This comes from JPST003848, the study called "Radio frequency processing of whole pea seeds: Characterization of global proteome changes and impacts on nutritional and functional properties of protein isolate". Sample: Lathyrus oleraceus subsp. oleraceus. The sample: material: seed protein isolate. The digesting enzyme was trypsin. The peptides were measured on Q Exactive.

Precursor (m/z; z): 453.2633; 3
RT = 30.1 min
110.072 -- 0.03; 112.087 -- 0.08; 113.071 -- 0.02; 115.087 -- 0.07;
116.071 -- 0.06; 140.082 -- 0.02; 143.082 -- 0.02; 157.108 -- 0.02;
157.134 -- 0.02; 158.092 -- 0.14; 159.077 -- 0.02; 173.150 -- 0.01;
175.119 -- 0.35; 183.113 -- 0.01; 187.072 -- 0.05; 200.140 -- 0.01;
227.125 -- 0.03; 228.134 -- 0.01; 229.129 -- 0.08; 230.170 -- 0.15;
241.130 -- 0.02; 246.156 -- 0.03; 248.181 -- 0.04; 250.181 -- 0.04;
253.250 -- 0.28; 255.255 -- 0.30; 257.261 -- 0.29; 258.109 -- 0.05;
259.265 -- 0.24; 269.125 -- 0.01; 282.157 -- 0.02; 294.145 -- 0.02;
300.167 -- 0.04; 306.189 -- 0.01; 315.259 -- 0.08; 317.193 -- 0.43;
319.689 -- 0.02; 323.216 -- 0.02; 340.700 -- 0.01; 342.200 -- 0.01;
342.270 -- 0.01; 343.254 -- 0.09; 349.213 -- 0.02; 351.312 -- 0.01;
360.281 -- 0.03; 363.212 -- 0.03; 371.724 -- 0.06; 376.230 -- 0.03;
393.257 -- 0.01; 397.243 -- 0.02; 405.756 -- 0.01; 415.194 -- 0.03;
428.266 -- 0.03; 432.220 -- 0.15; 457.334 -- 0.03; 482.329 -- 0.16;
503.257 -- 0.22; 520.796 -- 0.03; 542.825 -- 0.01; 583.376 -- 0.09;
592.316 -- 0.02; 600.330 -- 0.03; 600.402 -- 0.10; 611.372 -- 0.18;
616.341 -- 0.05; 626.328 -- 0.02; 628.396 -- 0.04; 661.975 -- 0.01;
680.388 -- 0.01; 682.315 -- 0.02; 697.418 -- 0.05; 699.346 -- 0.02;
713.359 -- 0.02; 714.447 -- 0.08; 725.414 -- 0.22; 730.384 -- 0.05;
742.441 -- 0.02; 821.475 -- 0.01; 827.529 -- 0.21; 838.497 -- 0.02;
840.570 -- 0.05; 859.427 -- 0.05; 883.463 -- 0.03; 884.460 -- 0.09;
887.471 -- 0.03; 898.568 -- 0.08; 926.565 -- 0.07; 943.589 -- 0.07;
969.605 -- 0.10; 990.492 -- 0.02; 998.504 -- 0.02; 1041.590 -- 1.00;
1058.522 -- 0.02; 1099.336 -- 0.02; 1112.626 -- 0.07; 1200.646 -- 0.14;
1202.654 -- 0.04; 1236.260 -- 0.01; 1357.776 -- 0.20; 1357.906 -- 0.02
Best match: [TMT6plex]-IRENIADAAR
P(correct): 99%
Calculated mass: 1356.7677 Da
Mass error: +0.3 ppm
Share of listed intensity explained: 62%
Cleavages seen: 9 of 9
Peak assignments:
1041.590: b7
317.193: y3
175.119: y1
503.257: y5
725.414: b4-NH3
1357.776: prec
611.372: b3-NH3
482.329: b2-NH3
432.220: y4
230.170: intact tag
158.092: y1-NH3
600.402: a3
343.254: b1
898.568: a6
229.129: y2-NH3
714.447: a4
112.087: imm R-NH3
315.259: a1
115.087: internal AA-CO
1112.626: b8
926.565: b6
371.724: b4^2+
859.427: y8
258.109: internal ADA
187.072: internal AD
730.384: y7
616.341: y6
250.181: b2^2+
628.396: b3
300.167: y3-NH3
415.194: y4-NH3
246.156: y2
428.266: b5^2+
363.212: b4-NH3^2+
742.441: b4
998.504: y9-NH3
159.077: internal AD-CO
157.108: y1-H2O
838.497: b5-NH3
143.082: internal AA
713.359: y7-NH3
200.140: internal NI-CO
228.134: internal NI
306.189: b3-NH3^2+